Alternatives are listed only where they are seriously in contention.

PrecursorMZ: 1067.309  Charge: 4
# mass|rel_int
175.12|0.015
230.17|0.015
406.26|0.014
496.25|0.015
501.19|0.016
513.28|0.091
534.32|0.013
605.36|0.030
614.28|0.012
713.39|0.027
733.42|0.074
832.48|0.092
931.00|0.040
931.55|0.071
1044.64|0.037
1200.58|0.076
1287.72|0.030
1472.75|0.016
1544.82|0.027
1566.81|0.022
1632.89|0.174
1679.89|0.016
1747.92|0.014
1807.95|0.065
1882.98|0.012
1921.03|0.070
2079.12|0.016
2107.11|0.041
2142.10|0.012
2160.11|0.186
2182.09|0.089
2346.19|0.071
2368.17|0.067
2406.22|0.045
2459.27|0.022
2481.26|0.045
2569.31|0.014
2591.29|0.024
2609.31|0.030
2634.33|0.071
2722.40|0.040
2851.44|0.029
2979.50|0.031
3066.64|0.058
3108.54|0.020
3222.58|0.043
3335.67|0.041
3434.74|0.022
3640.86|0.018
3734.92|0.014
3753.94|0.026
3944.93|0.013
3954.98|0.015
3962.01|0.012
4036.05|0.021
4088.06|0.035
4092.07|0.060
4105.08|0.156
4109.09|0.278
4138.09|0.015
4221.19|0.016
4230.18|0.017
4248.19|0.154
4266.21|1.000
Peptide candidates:
* (+304.21)-TAGAQVVLNEQELQLWPSDLDK(+304.21)PSSSESLPPGSR with a sodium ion in place of a proton (+21.982 Da); the site is not settled, highly likely
Source protein: 2',3'-cyclic-nucleotide 3'-phosphodiesterase (Cnp, P13233)
Position in protein: 294-327
Neutral mass: 4265.207 Da
Identified fragments: {"y1": 175.12, "b1": 406.26, "y5-NH3": 496.25, "y5": 513.28, "b3": 534.32, "b4": 605.36, "y7": 713.39, "b5": 733.42, "b6": 832.48, "y15^2+": 931.00, "b7": 931.55, "b8": 1044.64, "y12": 1200.58, "b10": 1287.72, "b12": 1566.81, "y13": 1632.89, "b13": 1679.89, "y14": 1747.92, "b14": 1807.95, "b15": 1921.03, "a16": 2079.12, "b16": 2107.11, "y18-H2O": 2142.10, "y18": 2160.11, "y19": 2346.19, "b19": 2406.22, "y20": 2459.27, "y21-H2O": 2569.31, "b21": 2634.33, "y23": 2851.44, "y24": 2979.50, "b22": 3066.64, "y25": 3108.54, "y26": 3222.58, "y27": 3335.67, "y28": 3434.74, "b28": 3640.86, "b29": 3753.94, "b33": 4092.07, "parent": 4266.21}

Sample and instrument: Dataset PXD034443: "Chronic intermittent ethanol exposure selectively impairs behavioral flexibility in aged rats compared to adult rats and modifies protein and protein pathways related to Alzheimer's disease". The biological source of the sample is Rattus norvegicus. Digestion enzyme: trypsin. The data come from Q Exactive HF.